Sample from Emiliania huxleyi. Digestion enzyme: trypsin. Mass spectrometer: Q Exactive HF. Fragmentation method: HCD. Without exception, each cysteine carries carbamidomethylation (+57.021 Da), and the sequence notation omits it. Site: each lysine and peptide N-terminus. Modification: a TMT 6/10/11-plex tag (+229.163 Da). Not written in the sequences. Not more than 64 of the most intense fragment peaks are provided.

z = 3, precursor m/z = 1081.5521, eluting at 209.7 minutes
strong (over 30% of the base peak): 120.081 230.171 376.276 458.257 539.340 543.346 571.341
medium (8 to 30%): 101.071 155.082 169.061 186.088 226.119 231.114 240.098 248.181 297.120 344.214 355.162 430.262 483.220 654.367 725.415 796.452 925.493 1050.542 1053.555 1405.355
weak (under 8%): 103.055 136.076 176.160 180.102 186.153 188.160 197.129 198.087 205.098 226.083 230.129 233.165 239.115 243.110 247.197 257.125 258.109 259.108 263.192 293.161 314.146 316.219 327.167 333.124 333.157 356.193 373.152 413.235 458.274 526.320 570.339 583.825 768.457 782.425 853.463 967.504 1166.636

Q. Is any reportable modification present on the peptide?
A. Yes, list oxidation on M18.

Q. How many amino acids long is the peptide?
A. A total of 24 residues.

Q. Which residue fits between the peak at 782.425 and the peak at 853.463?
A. Gap of 71.038 observed, consistent with residue mass 71.037 for alanine (A).

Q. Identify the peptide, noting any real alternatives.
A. NNLPGAEQLFGQQFNQLM(ox)NAQDYK
P(correct): 0.99
Competing matches: none in contention

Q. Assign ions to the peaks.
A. immonium Q (101.071); immonium F (120.081); immonium Y (136.076); internal PG (155.082); internal GQ (186.088); internal FG (205.098); internal PGA (226.119); intact tag (230.171); internal EQ-H2O (240.098); internal NQ (243.110); internal QQ (257.125); internal EQ (258.109); internal GQQ (314.146); a1 (316.219); internal M(ox)NA (333.124); internal FGQ (333.157); b1 (344.214); internal PGAE (355.162); internal NQL (356.193); y1 (376.276); a2 (430.262); b2 (458.257); internal PGAEQ (483.220); y2 (539.340); a3 (543.346); b3 (571.341); y3 (654.367); b5 (725.415); a6 (768.457); y4 (782.425); b6 (796.452); y5 (853.463); b7 (925.493); y6 (967.504); y7-CH4SO (1050.542); b8 (1053.555); b9 (1166.636)

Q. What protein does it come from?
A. Clathrin heavy chain linker core motif domain-containing protein (EHUX00137_LOCUS25316, A0A7S3SR03), residues 388 to 411; it is shared, with other genes numbering 2.

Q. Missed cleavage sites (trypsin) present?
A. Count: 0.

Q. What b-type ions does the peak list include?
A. b1, b2, b3, b5, b6, b7, b8 and b9.

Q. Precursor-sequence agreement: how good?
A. theoretical_mz=1081.5483; error=+3.5 ppm.